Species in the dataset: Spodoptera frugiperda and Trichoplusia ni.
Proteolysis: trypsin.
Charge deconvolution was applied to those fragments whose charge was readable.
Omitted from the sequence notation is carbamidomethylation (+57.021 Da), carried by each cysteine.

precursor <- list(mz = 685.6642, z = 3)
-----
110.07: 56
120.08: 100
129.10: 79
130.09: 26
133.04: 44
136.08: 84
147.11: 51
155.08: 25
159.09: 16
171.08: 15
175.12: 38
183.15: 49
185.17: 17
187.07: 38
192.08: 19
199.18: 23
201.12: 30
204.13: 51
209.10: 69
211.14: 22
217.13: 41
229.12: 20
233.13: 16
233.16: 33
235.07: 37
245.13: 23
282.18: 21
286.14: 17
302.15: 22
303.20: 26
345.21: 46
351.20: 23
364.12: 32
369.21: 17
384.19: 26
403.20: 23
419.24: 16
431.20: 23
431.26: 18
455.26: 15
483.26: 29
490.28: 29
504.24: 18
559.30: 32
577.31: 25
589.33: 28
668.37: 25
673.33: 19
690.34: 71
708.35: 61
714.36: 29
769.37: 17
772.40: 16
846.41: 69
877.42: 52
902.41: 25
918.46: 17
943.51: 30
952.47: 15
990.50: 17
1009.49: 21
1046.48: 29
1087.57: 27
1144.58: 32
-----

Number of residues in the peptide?
A total of 21 residues.

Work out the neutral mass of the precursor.
With 1.00728 as the proton mass, (m/z − 1.00728) × 3 = 2053.971 Da.

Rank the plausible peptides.
AHPLASMPFGEACPGTGAVGK
Confidence: high
Lower-ranked matches: nothing close

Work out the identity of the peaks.
110.07	Imm-H
120.08	Imm-F
129.10	y1-H2O
130.09	y1-NH3
133.04	Imm-C(cam)
147.11	y1
155.08	int PG
183.15	int PL-CO
187.07	int GE
204.13	y2
209.10	b2
211.14	int PL
217.13	int PF-CO
245.13	int PF
282.18	int PLA
302.15	int PFG
303.20	y3
369.21	int PLAS
384.19	int PGTGA
403.20	int LASM
419.24	b4
431.20	int PFGE
431.26	y5
483.26	int PGTGAV
490.28	b5
559.30	b6-H2O
577.31	b6
589.33	y7
668.37	y8-H2O
690.34	b7-H2O
708.35	b7
846.41	y9
952.47	b9
1009.49	b10